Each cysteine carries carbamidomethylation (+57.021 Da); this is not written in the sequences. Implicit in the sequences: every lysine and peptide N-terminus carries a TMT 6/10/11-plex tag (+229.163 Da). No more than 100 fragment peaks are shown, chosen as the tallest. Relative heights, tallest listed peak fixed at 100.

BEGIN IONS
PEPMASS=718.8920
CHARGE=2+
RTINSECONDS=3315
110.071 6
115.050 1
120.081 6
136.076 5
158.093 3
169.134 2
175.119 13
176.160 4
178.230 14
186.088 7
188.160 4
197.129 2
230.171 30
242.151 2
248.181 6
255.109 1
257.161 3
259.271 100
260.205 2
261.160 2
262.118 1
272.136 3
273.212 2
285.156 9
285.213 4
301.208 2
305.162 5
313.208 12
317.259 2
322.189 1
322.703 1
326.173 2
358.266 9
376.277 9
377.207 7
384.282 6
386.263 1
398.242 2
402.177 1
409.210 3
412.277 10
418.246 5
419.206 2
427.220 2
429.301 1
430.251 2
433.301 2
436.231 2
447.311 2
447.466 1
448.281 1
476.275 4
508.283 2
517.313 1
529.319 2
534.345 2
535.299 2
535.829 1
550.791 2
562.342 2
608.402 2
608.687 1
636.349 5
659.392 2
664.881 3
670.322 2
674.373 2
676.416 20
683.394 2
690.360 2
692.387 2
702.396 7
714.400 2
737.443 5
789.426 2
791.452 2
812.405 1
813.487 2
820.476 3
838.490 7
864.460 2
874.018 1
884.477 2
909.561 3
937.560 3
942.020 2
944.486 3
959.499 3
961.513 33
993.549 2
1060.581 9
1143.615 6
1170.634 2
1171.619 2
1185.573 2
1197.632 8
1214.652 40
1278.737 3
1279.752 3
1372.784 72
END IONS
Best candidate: M[Oxidation]VPVETVFNR (99%)
Elemental formula: C61[13C]4H106N15[15N]O18S
Explained intensity: 25%
Bonds covered: 7 of 9
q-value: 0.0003
Taxon: Bacillus subtilis
Precursor neutral mass: 1435.769 Da
Order not shown by the fragments: V4-E5, F8-N9
Interpreted peaks: 120.081 F immonium, 158.093 y1-NH3, 175.119 y1, 230.171 cleaved tag, 272.136 y2-NH3, 377.207 b1, 412.277 b2-CH4SO, 419.206 y3-NH3, 436.231 y3, 448.281 a2, 476.275 b2, 535.299 y4, 608.402 b4-CH4SO, 636.349 y5, 737.443 b5-CH4SO, 838.490 b6-CH4SO, 864.460 y7, 884.477 b6-H2O, 937.560 b7-CH4SO, 944.486 y8-NH3, 961.513 y8, 1060.581 y9

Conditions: Taxonomy: Bacillus subtilis PY79. Sample details: strain: PY79; material: mature spores; extract: high pH reversed-phase peptide fraction; fraction: 4. Digestion enzyme: trypsin. Instrument for these spectra: Orbitrap Fusion.